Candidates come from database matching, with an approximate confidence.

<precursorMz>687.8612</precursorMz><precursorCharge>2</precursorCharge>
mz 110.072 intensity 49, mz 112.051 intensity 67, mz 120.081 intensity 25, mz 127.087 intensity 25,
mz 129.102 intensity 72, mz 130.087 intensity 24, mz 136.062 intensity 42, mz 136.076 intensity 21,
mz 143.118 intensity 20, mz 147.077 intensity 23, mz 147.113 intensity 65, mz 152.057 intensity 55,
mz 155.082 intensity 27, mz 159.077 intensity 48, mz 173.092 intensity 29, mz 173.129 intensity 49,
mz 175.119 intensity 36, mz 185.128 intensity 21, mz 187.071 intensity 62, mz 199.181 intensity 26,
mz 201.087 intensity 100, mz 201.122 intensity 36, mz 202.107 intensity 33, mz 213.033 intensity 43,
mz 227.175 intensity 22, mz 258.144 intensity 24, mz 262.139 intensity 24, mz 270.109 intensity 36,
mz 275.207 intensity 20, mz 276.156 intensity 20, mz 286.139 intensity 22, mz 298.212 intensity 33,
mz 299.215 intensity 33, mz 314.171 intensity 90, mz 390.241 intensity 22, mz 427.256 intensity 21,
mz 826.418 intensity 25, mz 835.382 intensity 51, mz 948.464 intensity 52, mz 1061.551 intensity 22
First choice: AELLLSDNEDKK
Conf.: confident
Molecular formula: C58H99N15O23
Calculated mass: 1373.7038 Da
Precursor error: +2.9 ppm
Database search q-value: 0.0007
Protein match: Zygote defective protein 9 (zyg-9, G5EEM5)
Protein's organism: Caenorhabditis elegans
Measured neutral mass: 1373.708 Da
Order not fixed by the main ion series: A1-E2, S6-E9
Peaks accounted for: {"y1-18": 129.102, "y1-17": 130.087, "y1": 147.113, "a2": 173.092, "b2": 201.087, "y2": 275.207, "b3": 314.171, "y3": 390.241, "b4": 427.256, "y7": 835.382, "y8": 948.464, "y9": 1061.551}

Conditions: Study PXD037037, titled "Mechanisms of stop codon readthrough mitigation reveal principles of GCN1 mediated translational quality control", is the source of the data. Organisms in this study: Caenorhabditis elegans and Homo sapiens. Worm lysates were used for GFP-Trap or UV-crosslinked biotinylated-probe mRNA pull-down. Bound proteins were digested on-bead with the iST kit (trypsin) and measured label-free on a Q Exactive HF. The sample was digested using trypsin. For these measurements the instrument was Q Exactive HF and fragmentation was done by HCD.